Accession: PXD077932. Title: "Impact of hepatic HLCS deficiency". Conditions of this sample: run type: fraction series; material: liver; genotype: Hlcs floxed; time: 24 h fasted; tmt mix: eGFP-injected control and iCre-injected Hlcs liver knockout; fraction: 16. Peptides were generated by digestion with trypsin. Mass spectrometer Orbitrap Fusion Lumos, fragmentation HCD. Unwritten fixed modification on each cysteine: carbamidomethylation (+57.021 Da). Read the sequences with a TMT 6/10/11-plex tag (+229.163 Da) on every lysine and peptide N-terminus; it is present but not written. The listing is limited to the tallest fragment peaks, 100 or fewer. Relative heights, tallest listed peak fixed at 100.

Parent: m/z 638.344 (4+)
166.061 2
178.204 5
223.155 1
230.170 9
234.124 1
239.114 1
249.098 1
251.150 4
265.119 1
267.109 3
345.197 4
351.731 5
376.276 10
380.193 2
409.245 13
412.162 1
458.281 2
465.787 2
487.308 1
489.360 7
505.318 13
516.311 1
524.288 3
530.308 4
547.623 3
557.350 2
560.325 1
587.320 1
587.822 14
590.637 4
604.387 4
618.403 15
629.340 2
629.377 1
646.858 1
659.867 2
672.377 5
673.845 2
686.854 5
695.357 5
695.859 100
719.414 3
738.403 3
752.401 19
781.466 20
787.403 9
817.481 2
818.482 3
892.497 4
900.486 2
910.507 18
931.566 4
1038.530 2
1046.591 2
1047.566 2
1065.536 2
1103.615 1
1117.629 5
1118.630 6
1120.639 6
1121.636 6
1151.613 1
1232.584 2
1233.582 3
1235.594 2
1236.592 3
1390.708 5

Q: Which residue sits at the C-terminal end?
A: It is lysine (K).

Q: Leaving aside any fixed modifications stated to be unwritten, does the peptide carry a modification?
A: Nope.

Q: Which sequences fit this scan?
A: KDDLEDTDIHEYLEK 0.99

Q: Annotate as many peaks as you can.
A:
| m/z | ion |
|---|---|
| 223.155 | int(IH-CO) |
| 230.170 | whole tag |
| 239.114 | int(HE-CO) |
| 249.098 | int(HE-H2O) |
| 251.150 | int(IH) |
| 267.109 | int(HE) |
| 351.731 | b2++ |
| 376.276 | y1+ |
| 380.193 | int(IHE) |
| 409.245 | b3++ |
| 465.787 | b4++ |
| 487.308 | y2-H2O+ |
| 505.318 | y2+ |
| 524.288 | y6++ |
| 530.308 | b5++ |
| 547.623 | b10+++ |
| 587.822 | b6++ |
| 590.637 | b11+++ |
| 618.403 | y3+ |
| 629.340 | b7-H2O++ |
| 686.854 | b8-H2O++ |
| 695.859 | b8++ |
| 752.401 | b9++ |
| 781.466 | y4+ |
| 817.481 | b3+ |
| 892.497 | y5-H2O+ |
| 910.507 | y5+ |
| 1047.566 | y6+ |
| 1390.708 | b8+ |

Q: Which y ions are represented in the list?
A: y1, y2, y3, y4, y5 and y6.

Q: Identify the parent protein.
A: GTPase IMAP family member 4 (Gimap4, Q99JY3), residues 156 to 170.

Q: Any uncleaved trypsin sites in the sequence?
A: 1: after K1.